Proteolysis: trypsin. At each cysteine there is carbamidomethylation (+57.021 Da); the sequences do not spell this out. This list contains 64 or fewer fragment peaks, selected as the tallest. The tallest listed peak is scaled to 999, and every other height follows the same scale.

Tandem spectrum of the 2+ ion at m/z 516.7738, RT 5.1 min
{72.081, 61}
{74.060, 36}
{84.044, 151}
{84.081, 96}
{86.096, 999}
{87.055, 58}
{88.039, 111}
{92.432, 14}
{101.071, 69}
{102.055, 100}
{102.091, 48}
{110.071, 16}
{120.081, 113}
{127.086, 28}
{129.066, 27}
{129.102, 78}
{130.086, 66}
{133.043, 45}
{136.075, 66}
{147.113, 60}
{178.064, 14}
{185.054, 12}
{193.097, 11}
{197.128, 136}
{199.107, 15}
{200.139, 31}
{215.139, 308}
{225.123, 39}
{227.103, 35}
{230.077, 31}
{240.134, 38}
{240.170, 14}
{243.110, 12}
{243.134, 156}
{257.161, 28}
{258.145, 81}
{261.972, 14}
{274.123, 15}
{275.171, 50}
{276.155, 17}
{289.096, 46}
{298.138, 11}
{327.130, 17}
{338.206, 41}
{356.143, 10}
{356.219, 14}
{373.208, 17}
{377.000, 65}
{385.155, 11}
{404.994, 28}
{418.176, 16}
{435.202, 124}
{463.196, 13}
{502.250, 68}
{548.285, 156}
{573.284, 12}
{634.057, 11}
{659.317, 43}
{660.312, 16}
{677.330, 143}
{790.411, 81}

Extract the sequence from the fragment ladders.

The precursor ion at m/z 516.7738 carries charge 2+, so its neutral mass is 1031.533 Da.

y ladder as read from the C-terminus, with water plus a proton (19.018) as the base:
y1 147.113: +128.095 = K
y2 275.171: +128.058 = Q
y3 435.202: +160.031 = C(+57.02)
y4 548.285: +113.083 = L/I
y5 677.330: +129.045 = E
y6 790.411: +113.081 = L/I
Gap between the last y ion and the whole peptide (MH+): 242.13 = a gap that may be E + L/I, or K + N (this step gives no order)

Reading from the N-terminal end, the b series starts at a proton (1.007):
b2 243.134: +242.127 = a gap that may be E + L/I, or K + N (this step gives no order)
b3 356.219: +113.085 = L/I

Putting the steps together: {242.127}LELCQK. This is not a full sequence. L = Leu or Ile.

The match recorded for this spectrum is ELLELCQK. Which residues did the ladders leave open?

Gap 242.127 -> EL (242.127)
Its calculated mass is 1031.532 Da, and the precursor gives 1031.533.

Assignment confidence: near certain, 99%
What each peak is:
147.113 y1
275.171 y2
435.202 y3
548.285 y4
677.330 y5
790.411 y6
243.134 b2
356.219 b3
129.102 y1-H2O
130.086 y1-NH3
257.161 y2-H2O
258.145 y2-NH3
418.176 y3-NH3
659.317 y5-H2O
225.123 b2-H2O
338.206 b3-H2O
102.055 a1
215.139 a2
274.123 internal LC
289.096 internal CQ
84.044 E-H2O immonium
84.081 K-NH3 immonium
86.096 L/I immonium
101.071 Q immonium
133.043 C(cam) immonium